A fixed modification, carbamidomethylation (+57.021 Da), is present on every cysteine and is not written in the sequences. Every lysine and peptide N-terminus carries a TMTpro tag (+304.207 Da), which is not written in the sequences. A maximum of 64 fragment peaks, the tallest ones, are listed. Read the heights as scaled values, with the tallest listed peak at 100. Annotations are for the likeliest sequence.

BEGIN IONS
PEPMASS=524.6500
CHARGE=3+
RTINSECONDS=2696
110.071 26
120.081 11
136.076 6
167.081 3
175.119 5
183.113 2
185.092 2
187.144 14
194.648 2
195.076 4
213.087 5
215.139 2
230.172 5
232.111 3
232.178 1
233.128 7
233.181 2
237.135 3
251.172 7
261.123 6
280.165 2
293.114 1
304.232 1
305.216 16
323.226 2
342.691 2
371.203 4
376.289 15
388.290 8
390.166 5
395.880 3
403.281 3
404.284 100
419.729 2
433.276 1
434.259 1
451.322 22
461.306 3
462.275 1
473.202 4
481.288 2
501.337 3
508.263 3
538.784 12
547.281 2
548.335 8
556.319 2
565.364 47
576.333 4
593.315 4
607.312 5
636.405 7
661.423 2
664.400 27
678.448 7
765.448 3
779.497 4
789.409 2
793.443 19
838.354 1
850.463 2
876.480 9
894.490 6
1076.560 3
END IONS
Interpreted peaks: 451.322 (y1+ +K) | 565.364 (y2+ +N) | 678.448 (y3+ +L) | 779.497 (y4+ +T) | 404.284 (b1+ +V) | 501.337 (b2+ +P) | 664.400 (b3+ +Y) | 793.443 (b4+ +E) | 894.490 (b5+ +T) | 548.335 (y2-NH3+) | 661.423 (y3-NH3+) | 876.480 (b5-H2O+) | 376.289 (a1+) | 636.405 (a3+) | 765.448 (a4+) | 187.144 (int TL-CO) | 215.139 (int TL) | 233.128 (int PY-CO) | 261.123 (int PY) | 293.114 (int YE) | 390.166 (int PYE) | 136.076 (Imm-Y) | 305.216 (whole tag)
Candidate sequences:
  VPYETLNK | 99%
Modifications: only the fixed ones
Elemental formula: C60[13C]14H120N12[15N]4O20
Monoisotopic mass: 1570.9216 Da
Mass error: +4.2 ppm
Explained intensity: 68%
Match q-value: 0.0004
Protein: E3 ubiquitin-protein transferase MAEA (MAEA, Q7L5Y9)

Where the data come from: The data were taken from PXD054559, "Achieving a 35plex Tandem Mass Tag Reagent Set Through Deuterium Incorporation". Species sampled: Homo sapiens. Sample details: material: cells. Peptides were produced with trypsin as the protease. Precursors were fragmented using HCD.